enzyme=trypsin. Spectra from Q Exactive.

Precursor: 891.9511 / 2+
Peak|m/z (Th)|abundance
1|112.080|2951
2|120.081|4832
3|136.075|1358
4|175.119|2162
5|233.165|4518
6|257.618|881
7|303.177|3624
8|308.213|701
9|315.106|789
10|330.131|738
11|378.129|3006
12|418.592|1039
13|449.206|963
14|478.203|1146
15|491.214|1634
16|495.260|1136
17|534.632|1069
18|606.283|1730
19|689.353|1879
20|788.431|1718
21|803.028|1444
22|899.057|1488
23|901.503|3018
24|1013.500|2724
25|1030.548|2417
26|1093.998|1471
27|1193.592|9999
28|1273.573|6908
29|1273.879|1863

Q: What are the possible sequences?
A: IFDDVYELVNGLTER, very likely, 90%

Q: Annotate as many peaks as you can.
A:
m/z 120.081: Imm-F
m/z 233.165: a2
m/z 901.503: y8
m/z 378.129: internal FDD
m/z 1030.548: y9
m/z 175.119: y1
m/z 689.353: y6
m/z 788.431: y7
m/z 491.214: b4
m/z 136.075: Imm-Y
m/z 330.131: internal DDV

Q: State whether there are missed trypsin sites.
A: No missed cleavages.

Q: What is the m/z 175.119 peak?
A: That peak, m/z 175.119, is y1: the last residue (R), charge 1+.